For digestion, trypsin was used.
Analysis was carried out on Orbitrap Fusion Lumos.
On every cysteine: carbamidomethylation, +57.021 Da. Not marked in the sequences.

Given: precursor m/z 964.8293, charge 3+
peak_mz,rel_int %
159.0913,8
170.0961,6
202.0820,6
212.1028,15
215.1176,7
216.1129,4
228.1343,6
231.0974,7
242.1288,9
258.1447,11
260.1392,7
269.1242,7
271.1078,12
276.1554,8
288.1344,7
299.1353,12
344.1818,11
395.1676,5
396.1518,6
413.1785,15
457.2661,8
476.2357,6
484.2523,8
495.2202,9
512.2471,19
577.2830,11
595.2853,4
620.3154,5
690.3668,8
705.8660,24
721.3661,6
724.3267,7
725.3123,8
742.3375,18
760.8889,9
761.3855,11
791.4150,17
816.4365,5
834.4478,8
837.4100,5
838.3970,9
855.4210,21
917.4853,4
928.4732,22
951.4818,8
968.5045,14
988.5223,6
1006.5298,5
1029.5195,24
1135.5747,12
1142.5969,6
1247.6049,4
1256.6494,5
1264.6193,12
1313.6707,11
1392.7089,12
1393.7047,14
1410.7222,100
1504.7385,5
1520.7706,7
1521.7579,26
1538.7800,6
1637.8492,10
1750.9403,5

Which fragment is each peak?
276.1554 y_2 | 476.2357 y_4 | 577.2830 y_5 | 690.3668 y_6 | 791.4150 y_7 | 928.4732 y_8 | 1029.5195 y_9 | 1142.5969 y_10 | 1256.6494 y_11 | 1313.6707 y_12 | 1410.7222 y_13 | 705.8660 y_13^2 | 1538.7800 y_14 | 1637.8492 y_15 | 1750.9403 y_16 | 288.1344 b_2 | 258.1447 y_2-18 | 620.3154 y_11-17^2 | 1392.7089 y_13-18 | 1393.7047 y_13-17 | 1520.7706 y_14-18 | 1521.7579 y_14-17 | 760.8889 y_14-18^2 | 761.3855 y_14-17^2 | 988.5223 y_18-17^2 | 260.1392 a_2 | 202.0820 internal NS | 212.1028 internal PN | 228.1343 internal VQ | 231.0974 internal TE | 269.1242 internal PGN | 299.1353 internal PNS | 344.1818 internal TEI | 413.1785 internal PNSN | 457.2661 internal TEIL | 512.2471 internal PNSNV | 159.0913 imm W

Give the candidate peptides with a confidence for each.
  WTPNSNVTEILVQPGNITHTITAEEK (0.99)

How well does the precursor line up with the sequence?
The calculated value is m/z 964.8294, and the resulting error is -0.1 ppm.

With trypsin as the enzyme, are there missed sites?
None present.